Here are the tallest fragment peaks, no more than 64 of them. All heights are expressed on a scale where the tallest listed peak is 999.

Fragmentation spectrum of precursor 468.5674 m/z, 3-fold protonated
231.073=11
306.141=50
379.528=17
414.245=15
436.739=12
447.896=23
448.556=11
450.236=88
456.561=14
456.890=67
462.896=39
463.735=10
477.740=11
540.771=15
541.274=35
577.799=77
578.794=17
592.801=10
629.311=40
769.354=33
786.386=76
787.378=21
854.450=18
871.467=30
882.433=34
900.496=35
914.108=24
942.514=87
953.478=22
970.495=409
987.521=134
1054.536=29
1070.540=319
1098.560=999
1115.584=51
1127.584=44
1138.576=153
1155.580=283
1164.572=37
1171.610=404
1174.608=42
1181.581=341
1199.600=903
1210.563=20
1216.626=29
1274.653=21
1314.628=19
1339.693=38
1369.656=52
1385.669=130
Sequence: RTRNEELAQTW (99%)
Chemical formula: C59H94N20O20
Calculated mass: 1402.6953 Da
Precursor mass error: -10.6 ppm
Species: Homo sapiens
Residues whose order the peaks leave open: R1-R3, N4-E6
Peaks accounted for:
y(2) 306.141
b(3) 414.245
b(7)++ 450.236
precursor-NH3+++ 462.896
b(9)-H2O++ 540.771
b(9)-NH3++ 541.274
b(6)-NH3 769.354
b(6) 786.386
b(6) isotope 787.378
b(7)-NH3 882.433
a(8) 942.514
b(8)-NH3 953.478
b(8) 970.495
b(9) 1098.560
a(10) 1171.610
b(10)-H2O 1181.581
b(10) 1199.600

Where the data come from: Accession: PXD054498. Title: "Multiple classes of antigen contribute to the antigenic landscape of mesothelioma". Sample: Homo sapiens. Conditions of this sample: material: pleural effusion cells; clinical group: epithelioid malignant pleural mesothelioma; extract: HLA class I peptides (W6/32 immunoprecipitation). The peptides were measured without protease digestion. The data come from Bruker Daltonics timsTOF series.